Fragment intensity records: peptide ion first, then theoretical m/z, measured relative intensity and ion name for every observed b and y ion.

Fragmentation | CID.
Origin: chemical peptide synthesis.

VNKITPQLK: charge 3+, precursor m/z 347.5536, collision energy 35
"147.113","1.00"[y1]  "214.119","10.00"[b2]  "243.158","24.00"[y4 2+]  "260.197","2.00"[y2]  "278.676","22.00"[b5 2+]
"293.682","4.00"[y5 2+]  "327.203","4.00"[b6 2+]  "388.255","2.00"[y3]  "391.232","1.00"[b7 2+]  "414.271","49.00"[y7 2+]
"455.298","4.00"[b4]  "471.293","100.00"[y8 2+]  "485.308","45.00"[y4]  "556.345","5.00"[b5]  "586.356","5.00"[y5]
"699.440","2.00"[y6]

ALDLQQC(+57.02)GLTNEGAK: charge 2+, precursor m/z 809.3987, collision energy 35
"275.171","9.00"[y3]  "300.155","24.00"[b3]  "404.214","12.00"[y4]  "413.239","14.00"[b4]  "475.224","2.00"[y9 2+]
"518.257","34.01"[y5]  "539.253","6.00"[y10 2+]  "541.298","22.00"[b5]  "603.283","16.00"[y11 2+]  "619.305","68.02"[y6]
"659.825","37.01"[y12 2+]  "669.357","30.00"[b6]  "717.338","21.00"[y13 2+]  "732.389","14.00"[y7]  "773.880","3.00"[y14 2+]
"789.410","72.02"[y8]  "829.387","20.00"[b7]  "886.409","8.00"[b8]  "949.441","100.00"[y9]  "999.493","34.01"[b9]
"1077.499","100.00"[y10]  "1100.541","18.99"[b10]  "1205.558","40.99"[y11]  "1214.583","8.00"[b11]  "1318.642","6.00"[y12]
"1343.626","18.01"[b12]  "1400.647","3.00"[b13]  "1433.669","6.00"[y13]  "1471.685","9.00"[b14]

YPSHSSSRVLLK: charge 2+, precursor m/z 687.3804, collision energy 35
"260.197","10.64"[y2]  "261.123","4.25"[b2]  "330.143","20.21"[b6 2+]  "348.155","3.19"[b3]  "358.245","2.13"[y6 2+]
"373.281","12.77"[y3]  "401.761","70.21"[y7 2+]  "445.277","3.19"[y8 2+]  "451.709","4.25"[b8 2+]  "472.349","5.32"[y4]
"485.214","14.89"[b4]  "501.244","21.28"[b9 2+]  "513.806","39.36"[y9 2+]  "557.322","100.00"[y10 2+]  "572.246","19.15"[b5]
"605.849","82.96"[y11 2+]  "614.328","89.36"[b11 2+]  "628.450","13.83"[y5]  "659.278","30.86"[b6]  "715.482","12.77"[y6]
"746.310","14.89"[b7]  "802.515","20.21"[y7]  "889.547","50.00"[y8]  "902.411","4.25"[b8]  "1001.480","44.68"[b9]
"1026.605","19.15"[y9]  "1113.637","30.86"[y10]  "1114.564","37.23"[b10]  "1210.690","3.19"[y11]  "1227.648","34.03"[b11]

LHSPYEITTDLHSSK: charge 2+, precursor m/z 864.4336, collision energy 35
"251.150","10.00"[b2]  "321.177","3.33"[y3]  "338.182","23.33"[b3]  "458.236","6.67"[y4]  "571.320","13.33"[y5]
"579.277","6.67"[b10 2+]  "686.347","10.00"[y6]  "695.846","16.66"[y12 2+]  "704.349","10.00"[b12 2+]  "727.341","13.33"[b6]
"739.362","30.00"[y13 2+]  "787.394","6.67"[y7]  "791.381","13.33"[b14 2+]  "807.892","16.66"[y14 2+]  "840.425","20.00"[b7]
"888.442","10.00"[y8]  "941.473","3.33"[b8]  "1001.526","16.66"[y9]  "1130.569","6.67"[y10]  "1157.547","20.00"[b10]
"1270.631","6.67"[b11]  "1293.632","3.33"[y11]  "1390.685","100.00"[y12]  "1407.690","6.67"[b12]  "1477.717","53.32"[y13]

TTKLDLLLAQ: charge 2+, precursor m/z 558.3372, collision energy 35
"203.103","3.00"[b2]  "218.114","36.01"[y2]  "331.198","40.99"[y3]  "444.282","33.01"[y4]  "449.784","10.00"[b8 2+]
"457.289","3.00"[y8 2+]  "485.303","14.00"[b9 2+]  "507.813","3.00"[y9 2+]  "672.393","39.99"[y6]  "785.477","91.99"[y7]
"898.561","100.00"[b8]  "913.572","12.00"[y8]  "969.598","98.00"[b9]

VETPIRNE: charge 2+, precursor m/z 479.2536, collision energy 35
"229.118","57.91"[b2]  "314.674","5.26"[y5 2+]  "330.166","52.64"[b3]  "365.198","47.36"[y6 2+]  "418.204","10.53"[y3]
"628.341","94.73"[y5]  "729.389","100.00"[y6]

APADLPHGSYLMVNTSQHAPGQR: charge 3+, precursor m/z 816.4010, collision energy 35
"355.161","4.00"[b4]  "397.207","3.00"[y7 2+]  "440.723","7.00"[y8 2+]  "457.252","23.00"[y4]  "468.245","8.00"[b5]
"491.247","2.00"[y9 2+]  "528.289","10.00"[y5]  "548.268","1.00"[y10 2+]  "561.783","3.00"[b11 2+]  "597.802","4.00"[y11 2+]
"627.303","2.00"[b12 2+]  "663.323","2.00"[y12 2+]  "665.348","10.00"[y6]  "676.837","2.00"[b13 2+]  "702.357","4.00"[b7]
"733.858","3.00"[b14 2+]  "759.378","3.00"[b8]  "784.382","8.00"[b15 2+]  "793.406","27.00"[y7]  "801.396","2.00"[y14 2+]
"844.912","2.00"[y15 2+]  "846.410","2.00"[b9]  "873.423","16.00"[y16 2+]  "880.438","6.00"[y8]  "891.928","2.00"[b17 2+]
"941.952","9.00"[y17 2+]  "960.457","11.00"[b18 2+]  "981.486","17.00"[y9]  "990.479","100.00"[y18 2+]  "995.976","26.00"[b19 2+]
"1044.502","3.00"[b20 2+]  "1047.021","12.00"[y19 2+]  "1095.529","5.00"[y10]  "1104.534","16.00"[y20 2+]  "1122.558","3.00"[b11]
"1140.053","12.00"[y21 2+]  "1194.597","2.00"[y11]  "1253.598","3.00"[b12]  "1325.638","1.00"[y12]  "1352.667","2.00"[b13]

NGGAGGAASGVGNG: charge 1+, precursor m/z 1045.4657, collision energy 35
"414.173","2.22"[b6]  "485.210","2.22"[b7]  "490.226","11.11"[y6]  "556.247","13.33"[b8]  "561.263","22.22"[y7]
"632.300","6.67"[y8]  "643.279","22.22"[b9]  "689.321","11.11"[y9]  "700.301","11.11"[b10]  "746.343","33.33"[y10]
"799.369","100.00"[b11]  "817.380","6.67"[y11]  "856.391","33.33"[b12]  "874.401","15.55"[y12]  "931.423","28.88"[y13]
"970.434","75.54"[b13]

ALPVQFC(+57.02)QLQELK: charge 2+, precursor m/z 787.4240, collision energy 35
"389.239","2.00"[y3]  "517.298","3.00"[y4]  "597.303","1.00"[y9 2+]  "630.382","1.00"[y5]  "656.377","2.00"[b6]
"695.363","100.00"[y11 2+]  "758.441","1.00"[y6]  "918.471","4.00"[y7]  "1057.550","3.00"[b9]  "1065.540","6.00"[y8]
"1185.609","2.00"[b10]  "1193.598","5.00"[y9]  "1314.651","1.00"[b11]  "1389.719","2.00"[y11]  "1427.735","2.00"[b12]